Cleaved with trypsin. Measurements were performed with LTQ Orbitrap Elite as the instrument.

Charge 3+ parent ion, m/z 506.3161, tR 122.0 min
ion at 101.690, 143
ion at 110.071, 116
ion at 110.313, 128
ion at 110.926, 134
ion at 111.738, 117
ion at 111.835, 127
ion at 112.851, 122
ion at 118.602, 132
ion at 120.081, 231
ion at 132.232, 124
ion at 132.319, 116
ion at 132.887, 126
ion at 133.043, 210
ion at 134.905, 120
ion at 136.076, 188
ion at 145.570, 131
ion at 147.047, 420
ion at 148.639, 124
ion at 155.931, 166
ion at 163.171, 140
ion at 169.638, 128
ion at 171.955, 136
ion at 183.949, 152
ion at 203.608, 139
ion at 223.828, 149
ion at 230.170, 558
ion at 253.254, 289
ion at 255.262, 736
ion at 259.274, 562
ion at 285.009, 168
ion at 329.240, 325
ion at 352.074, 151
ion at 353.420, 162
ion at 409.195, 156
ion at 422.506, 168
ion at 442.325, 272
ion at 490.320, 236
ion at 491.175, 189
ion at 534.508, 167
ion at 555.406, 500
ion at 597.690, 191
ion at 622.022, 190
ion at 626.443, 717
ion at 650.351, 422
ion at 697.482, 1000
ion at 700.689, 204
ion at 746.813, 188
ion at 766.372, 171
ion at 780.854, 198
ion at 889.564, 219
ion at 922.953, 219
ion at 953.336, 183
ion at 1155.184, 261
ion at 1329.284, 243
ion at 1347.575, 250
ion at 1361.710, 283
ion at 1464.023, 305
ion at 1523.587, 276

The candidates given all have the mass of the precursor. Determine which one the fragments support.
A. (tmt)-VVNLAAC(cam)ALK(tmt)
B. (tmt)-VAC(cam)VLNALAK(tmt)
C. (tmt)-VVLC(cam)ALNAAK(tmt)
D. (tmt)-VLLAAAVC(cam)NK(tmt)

D = (tmt)-VLLAAAVC(cam)NK(tmt). Match counts for b and y ions: 1 for A, 1 for B, 1 for C and 7 for D.

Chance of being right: 99%
Assignments:
b5 697.482
b4 626.443
tag ion 230.170
b3 555.406
y3 650.351
b1 329.240
b2 442.325
y2 490.320
Imm-C(cam) 133.043